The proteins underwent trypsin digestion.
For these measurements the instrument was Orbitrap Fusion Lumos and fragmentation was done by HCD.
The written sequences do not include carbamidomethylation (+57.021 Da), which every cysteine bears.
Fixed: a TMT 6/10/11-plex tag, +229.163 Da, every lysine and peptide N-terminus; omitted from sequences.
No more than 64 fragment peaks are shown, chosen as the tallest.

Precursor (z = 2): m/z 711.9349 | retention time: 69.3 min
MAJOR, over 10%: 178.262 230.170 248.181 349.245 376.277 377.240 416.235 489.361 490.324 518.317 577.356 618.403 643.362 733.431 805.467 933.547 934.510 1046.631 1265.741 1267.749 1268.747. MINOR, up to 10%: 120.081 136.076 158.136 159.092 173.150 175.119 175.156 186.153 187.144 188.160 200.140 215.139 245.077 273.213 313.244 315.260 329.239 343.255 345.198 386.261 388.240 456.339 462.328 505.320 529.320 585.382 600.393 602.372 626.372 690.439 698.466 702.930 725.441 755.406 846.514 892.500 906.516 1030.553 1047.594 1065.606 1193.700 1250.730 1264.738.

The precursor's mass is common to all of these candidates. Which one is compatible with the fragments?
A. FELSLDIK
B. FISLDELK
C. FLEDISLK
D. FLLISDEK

FISLDELK, candidate B.

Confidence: 99%
Fragment matches: 120.081 F immonium | 230.170 intact tag | 245.077 int(DE) | 349.245 a1+ | 376.277 y1+ | 377.240 b1+ | 462.328 a2+ | 489.361 y2+ | 490.324 b2+ | 577.356 b3+ | 600.393 y3-H2O+ | 618.403 y3+ | 690.439 b4+ | 702.930 parent-H2O++ | 733.431 y4+ | 805.467 b5+ | 846.514 y5+ | 906.516 a6+ | 933.547 y6+ | 934.510 b6+ | 1046.631 y7+ | 1047.594 b7+
Looks chimeric with: LLEIVSYK, charge 2, m/z 711.95; its peaks: 456.339 b2+ | 585.382 b3+ | 626.372 y3+ | 698.466 b4+ | 725.441 y4+